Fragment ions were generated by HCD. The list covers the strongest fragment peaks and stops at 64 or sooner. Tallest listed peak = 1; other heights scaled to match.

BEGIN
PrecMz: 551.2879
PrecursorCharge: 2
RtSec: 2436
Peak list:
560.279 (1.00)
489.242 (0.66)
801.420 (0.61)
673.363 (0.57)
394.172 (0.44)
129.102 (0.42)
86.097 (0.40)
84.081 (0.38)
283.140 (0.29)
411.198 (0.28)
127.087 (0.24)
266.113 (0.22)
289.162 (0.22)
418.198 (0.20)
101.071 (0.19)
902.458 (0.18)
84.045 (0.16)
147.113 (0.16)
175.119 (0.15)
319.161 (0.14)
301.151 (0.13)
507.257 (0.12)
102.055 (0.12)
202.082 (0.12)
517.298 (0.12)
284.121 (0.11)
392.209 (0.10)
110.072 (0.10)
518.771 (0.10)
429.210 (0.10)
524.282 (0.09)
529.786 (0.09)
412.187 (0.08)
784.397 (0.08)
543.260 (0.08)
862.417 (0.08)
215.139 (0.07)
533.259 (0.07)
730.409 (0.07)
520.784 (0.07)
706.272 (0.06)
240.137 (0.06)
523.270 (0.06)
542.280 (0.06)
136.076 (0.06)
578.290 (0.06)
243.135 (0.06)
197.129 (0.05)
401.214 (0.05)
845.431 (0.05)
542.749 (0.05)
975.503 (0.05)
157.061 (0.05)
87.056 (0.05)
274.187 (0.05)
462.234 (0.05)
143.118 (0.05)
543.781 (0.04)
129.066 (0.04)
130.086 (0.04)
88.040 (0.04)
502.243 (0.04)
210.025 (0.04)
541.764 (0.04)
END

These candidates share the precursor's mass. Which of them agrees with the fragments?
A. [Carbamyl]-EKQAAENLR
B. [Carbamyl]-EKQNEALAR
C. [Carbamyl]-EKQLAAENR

It's C: [Carbamyl]-EKQLAAENR. The b and y ions that match come to 6 for A, 7 for B and 9 for C.

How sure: 0.99
Ions assigned: 560.279 y5 | 489.242 y4 | 801.420 y7 | 673.363 y6 | 86.097 L/I immonium | 84.081 K-NH3 immonium | 283.140 b2-H2O | 411.198 b3-H2O | 289.162 y2 | 101.071 Q immonium | 84.045 E-H2O immonium | 175.119 y1 | 301.151 b2 | 102.055 E immonium | 284.121 b2-NH3 | 392.209 y7-H2O^2 | 429.210 b3 | 524.282 b4-H2O | 412.187 b3-NH3 | 784.397 y7-NH3 | 542.280 p-H2O^2 | 401.214 y7^2 | 87.056 N immonium